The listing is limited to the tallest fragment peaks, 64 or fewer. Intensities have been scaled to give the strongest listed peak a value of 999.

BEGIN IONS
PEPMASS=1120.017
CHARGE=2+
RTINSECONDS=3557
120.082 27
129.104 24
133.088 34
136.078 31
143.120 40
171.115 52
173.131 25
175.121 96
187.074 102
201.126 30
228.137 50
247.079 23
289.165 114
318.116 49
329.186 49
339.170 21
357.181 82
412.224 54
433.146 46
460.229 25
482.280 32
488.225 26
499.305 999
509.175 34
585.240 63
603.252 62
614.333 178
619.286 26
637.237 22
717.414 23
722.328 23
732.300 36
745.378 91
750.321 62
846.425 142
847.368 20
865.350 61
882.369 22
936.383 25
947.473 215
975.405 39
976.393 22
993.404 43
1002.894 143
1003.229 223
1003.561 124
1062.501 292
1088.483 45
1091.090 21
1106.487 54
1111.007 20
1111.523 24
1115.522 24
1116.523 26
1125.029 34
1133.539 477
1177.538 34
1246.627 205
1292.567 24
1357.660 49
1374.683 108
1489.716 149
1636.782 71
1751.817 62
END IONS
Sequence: GLGEMDFDQLADTTMDPINR, high, 99%
Modified residues: none; Elemental formula: C93H147N25O35S2; Calculated monoisotopic mass: 2237.9933 Da; Backbone bonds with an ion: 17 of 19; Observed mass: 2238.019 Da; Residues whose order the peaks leave open: G1-L2, P17-I18
Peak labels: 120.082 (imm. F) | 143.120 (a(2)) | 171.115 (b(2)) | 175.121 (y(1)) | 187.074 (internal GE) | 228.137 (b(3)) | 247.079 (internal MD) | 289.165 (y(2)) | 318.116 (internal GEM) | 329.186 (a(4)) | 339.170 (b(4)-H2O) | 357.181 (b(4)) | 433.146 (internal GEMD) | 460.229 (a(5)) | 482.280 (y(4)-NH3) | 488.225 (b(5)) | 499.305 (y(4)) | 509.175 (internal MDFD) | 585.240 (b(6)-H2O) | 603.252 (b(6)) | 614.333 (y(5)) | 722.328 (a(7)) | 745.378 (y(6)) | 750.321 (b(7)) | 846.425 (y(7)) | 865.350 (b(8)) | 947.473 (y(8)) | 975.405 (b(9)-H2O) | 976.393 (b(9)-NH3) | 993.404 (b(9)) | 1062.501 (y(9)) | 1088.483 (b(10)-H2O) | 1106.487 (b(10)) | 1111.007 (precursor-H2O++) | 1115.522 (y(10)-H2O) | 1116.523 (y(10)-NH3) | 1133.539 (y(10)) | 1177.538 (b(11)) | 1246.627 (y(11)) | 1292.567 (b(12)) | 1357.660 (y(12)-NH3) | 1374.683 (y(12)) | 1489.716 (y(13)) | 1636.782 (y(14)) | 1751.817 (y(15))

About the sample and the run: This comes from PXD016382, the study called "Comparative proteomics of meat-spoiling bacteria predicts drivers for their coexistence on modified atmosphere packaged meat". Proteins were cut into peptides with trypsin. Fragmentation: HCD; instrument: Q Exactive HF-X.